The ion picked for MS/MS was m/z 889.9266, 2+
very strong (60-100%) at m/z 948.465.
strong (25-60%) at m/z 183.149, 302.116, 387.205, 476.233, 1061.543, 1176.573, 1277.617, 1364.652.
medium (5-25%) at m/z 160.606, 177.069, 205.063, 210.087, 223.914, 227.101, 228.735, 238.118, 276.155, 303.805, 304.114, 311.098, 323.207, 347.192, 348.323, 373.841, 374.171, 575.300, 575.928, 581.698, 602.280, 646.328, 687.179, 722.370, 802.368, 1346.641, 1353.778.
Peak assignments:
  177.07 a2
  205.06 b2
  227.10 internal PE
  238.12 b3-CH4SO
  276.16 y2
  302.12 b3
  304.11 internal STD
  347.19 y3
  374.17 internal PEF
  476.23 y4
  575.30 y5
  602.28 internal PEFVE
  722.37 y6
  948.47 y8
  1061.54 y9
  1176.57 y10
  1277.62 y11
  1346.64 y12-H2O
  1364.65 y12
Possible identities: {"M[+15.9949]GPISTDLPEFVEAEK": "99%"}
Mods: oxidation on M1
Mass error: -3.2 ppm
Intensity explained: 63%
Cleavages seen: 12 of 15
Protein match: succinate dehydrogenase (Fjoh_0676, A5FM52)
Species: Flavobacterium johnsoniae
Order taken from the database: M1-G2, P9-E10, E15-K16

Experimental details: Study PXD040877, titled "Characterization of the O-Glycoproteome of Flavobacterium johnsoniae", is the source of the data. The sample was taken from Flavobacterium johnsoniae UW101. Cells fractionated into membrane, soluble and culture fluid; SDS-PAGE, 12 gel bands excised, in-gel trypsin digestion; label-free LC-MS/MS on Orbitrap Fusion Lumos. The sample: strain: UW101; extract: SDS-PAGE gel bands, trypsin digest. Protease for the digest: trypsin. Instrument used: Orbitrap Fusion Lumos.